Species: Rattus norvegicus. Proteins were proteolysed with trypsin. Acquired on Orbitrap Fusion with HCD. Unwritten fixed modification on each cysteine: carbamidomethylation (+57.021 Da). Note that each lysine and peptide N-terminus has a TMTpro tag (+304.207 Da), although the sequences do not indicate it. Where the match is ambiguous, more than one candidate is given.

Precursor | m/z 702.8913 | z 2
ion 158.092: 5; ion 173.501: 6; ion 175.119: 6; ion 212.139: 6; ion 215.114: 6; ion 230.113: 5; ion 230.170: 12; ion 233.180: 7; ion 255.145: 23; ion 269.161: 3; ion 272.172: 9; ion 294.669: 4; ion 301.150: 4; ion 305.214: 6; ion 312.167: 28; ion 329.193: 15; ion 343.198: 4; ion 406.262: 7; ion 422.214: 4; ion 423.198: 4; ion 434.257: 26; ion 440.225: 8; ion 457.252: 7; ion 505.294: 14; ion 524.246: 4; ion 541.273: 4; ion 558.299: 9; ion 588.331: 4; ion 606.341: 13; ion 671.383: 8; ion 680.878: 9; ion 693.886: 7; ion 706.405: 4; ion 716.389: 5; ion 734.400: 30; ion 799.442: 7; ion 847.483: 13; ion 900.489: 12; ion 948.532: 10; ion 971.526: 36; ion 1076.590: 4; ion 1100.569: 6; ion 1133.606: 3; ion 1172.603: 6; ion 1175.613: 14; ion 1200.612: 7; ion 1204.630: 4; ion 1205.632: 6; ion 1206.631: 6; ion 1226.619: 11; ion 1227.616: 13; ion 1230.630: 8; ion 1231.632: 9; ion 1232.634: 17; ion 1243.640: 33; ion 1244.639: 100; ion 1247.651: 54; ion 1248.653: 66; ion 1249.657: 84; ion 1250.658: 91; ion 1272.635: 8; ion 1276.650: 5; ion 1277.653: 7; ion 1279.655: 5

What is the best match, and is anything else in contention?
EATQITQGPR, very strong

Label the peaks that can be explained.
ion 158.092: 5 y1-NH3; ion 173.501: 6 unassigned; ion 175.119: 6 y1; ion 212.139: 6 unassigned; ion 215.114: 6 unassigned; ion 230.113: 5 unassigned; ion 230.170: 12 unassigned; ion 233.180: 7 unassigned; ion 255.145: 23 y2-NH3; ion 269.161: 3 unassigned; ion 272.172: 9 y2; ion 294.669: 4 unassigned; ion 301.150: 4 internal ATQ; ion 305.214: 6 whole tag; ion 312.167: 28 y3-NH3; ion 329.193: 15 y3; ion 343.198: 4 internal TQI; ion 406.262: 7 a1; ion 422.214: 4 unassigned; ion 423.198: 4 unassigned; ion 434.257: 26 b1; ion 440.225: 8 y4-NH3; ion 457.252: 7 y4; ion 505.294: 14 b2; ion 524.246: 4 unassigned; ion 541.273: 4 y5-NH3; ion 558.299: 9 y5; ion 588.331: 4 b3-H2O; ion 606.341: 13 b3; ion 671.383: 8 y6; ion 680.878: 9 unassigned; ion 693.886: 7 precursor-H2O^2; ion 706.405: 4 a4; ion 716.389: 5 b4-H2O; ion 734.400: 30 b4; ion 799.442: 7 y7; ion 847.483: 13 b5; ion 900.489: 12 y8; ion 948.532: 10 b6; ion 971.526: 36 y9; ion 1076.590: 4 b7; ion 1100.569: 6 unassigned; ion 1133.606: 3 b8; ion 1172.603: 6 unassigned; ion 1175.613: 14 unassigned; ion 1200.612: 7 unassigned; ion 1204.630: 4 unassigned; ion 1205.632: 6 unassigned; ion 1206.631: 6 unassigned; ion 1226.619: 11 unassigned; ion 1227.616: 13 unassigned; ion 1230.630: 8 unassigned; ion 1231.632: 9 unassigned; ion 1232.634: 17 unassigned; ion 1243.640: 33 unassigned; ion 1244.639: 100 unassigned; ion 1247.651: 54 unassigned; ion 1248.653: 66 unassigned; ion 1249.657: 84 unassigned; ion 1250.658: 91 unassigned; ion 1272.635: 8 unassigned; ion 1276.650: 5 unassigned; ion 1277.653: 7 unassigned; ion 1279.655: 5 unassigned

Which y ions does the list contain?
y1, y2, y3, y4, y5, y6, y7, y8 and y9.

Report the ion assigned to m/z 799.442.
The ion y7 gives the peak at m/z 799.442; it corresponds to the last 7 residues (QITQGPR), charge 1+.